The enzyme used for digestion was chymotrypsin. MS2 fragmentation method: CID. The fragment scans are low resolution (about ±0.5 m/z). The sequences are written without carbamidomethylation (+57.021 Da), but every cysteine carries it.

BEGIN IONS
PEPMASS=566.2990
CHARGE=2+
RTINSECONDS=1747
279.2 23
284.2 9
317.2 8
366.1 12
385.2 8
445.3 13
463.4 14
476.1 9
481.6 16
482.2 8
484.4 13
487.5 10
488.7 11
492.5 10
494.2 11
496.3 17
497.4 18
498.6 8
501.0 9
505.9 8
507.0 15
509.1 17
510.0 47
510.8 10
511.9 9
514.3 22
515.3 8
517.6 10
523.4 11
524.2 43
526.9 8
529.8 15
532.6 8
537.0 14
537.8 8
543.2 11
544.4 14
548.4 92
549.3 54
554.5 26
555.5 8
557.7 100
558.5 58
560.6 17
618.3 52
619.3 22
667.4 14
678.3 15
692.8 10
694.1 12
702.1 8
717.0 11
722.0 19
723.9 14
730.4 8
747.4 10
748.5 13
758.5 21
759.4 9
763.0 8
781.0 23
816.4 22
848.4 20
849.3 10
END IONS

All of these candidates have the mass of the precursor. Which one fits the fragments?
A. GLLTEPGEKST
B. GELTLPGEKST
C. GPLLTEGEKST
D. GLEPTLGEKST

A
Looking at matched b and y ions, we get 10 for A, 6 for B, 4 for C and 6 for D.

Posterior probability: 99%
Peak annotations: y6 (618.3); y7 (747.4); y8 (848.4); b3 (284.2); b4 (385.2); b5 (514.3); b5-H2O (496.3); precursor-H2O++ (557.7); b5 13C (515.3); y6 13C (619.3); y8 13C (849.3)